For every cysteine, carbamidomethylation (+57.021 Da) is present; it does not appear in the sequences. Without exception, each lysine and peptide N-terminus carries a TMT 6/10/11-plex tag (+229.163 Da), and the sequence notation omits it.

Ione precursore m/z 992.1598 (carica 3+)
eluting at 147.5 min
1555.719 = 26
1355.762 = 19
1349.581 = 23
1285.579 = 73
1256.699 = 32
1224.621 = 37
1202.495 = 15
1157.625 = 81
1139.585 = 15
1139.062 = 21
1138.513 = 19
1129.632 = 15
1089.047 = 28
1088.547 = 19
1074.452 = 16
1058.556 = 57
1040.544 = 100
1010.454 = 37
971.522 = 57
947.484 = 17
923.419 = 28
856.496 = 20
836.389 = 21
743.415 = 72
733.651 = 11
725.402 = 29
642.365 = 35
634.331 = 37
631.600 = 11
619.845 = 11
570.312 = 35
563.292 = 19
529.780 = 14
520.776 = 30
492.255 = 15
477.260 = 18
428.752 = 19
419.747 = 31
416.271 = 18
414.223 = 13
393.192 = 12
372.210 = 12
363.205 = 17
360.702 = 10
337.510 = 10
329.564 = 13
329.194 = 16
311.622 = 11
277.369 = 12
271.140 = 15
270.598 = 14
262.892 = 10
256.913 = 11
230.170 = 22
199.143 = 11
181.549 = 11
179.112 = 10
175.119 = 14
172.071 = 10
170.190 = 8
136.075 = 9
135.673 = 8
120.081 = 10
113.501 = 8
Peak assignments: 175.119: y1, 393.192: y3, 1074.452: y10, 1349.581: y12, 416.271: b2, 642.365: b4, 743.415: b5, 856.496: b6, 971.522: b7, 1058.556: b8, 1157.625: b9, 1256.699: b10, 1355.762: b11, 329.194: y3-CH4SO, 492.255: y4-CH4SO, 563.292: y5-CH4SO, 634.331: y6-CH4SO, 836.389: y8-CH4SO, 923.419: y9-CH4SO, 1010.454: y10-CH4SO, 1138.513: y11-CH4SO, 1285.579: y12-CH4SO, 1555.719: y15-CH4SO, 725.402: b5-H2O, 1040.544: b8-H2O, 1129.632: a9, 172.071: internal GN, 199.143: internal VV, 271.140: internal VGN, 120.081: immonium F, 136.075: immonium Y, 230.170: cleaved tag
Best match: VSPETIDSVVVGNVFQSSSDAAYM(+15.99)AR
Estimated confidence: high
Modifications: oxidation on M24; Monoisotopic mass: 2973.4593 Da; Mass error: -0.6 ppm; Cleavages seen: 13 of 25; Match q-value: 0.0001; Organism: Felis catus

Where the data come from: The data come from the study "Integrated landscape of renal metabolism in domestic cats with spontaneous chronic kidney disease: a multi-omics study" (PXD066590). Sample from Felis catus. Sample conditions: material: kidney medulla. Protease used: trypsin. Source instrument: Orbitrap Fusion Lumos.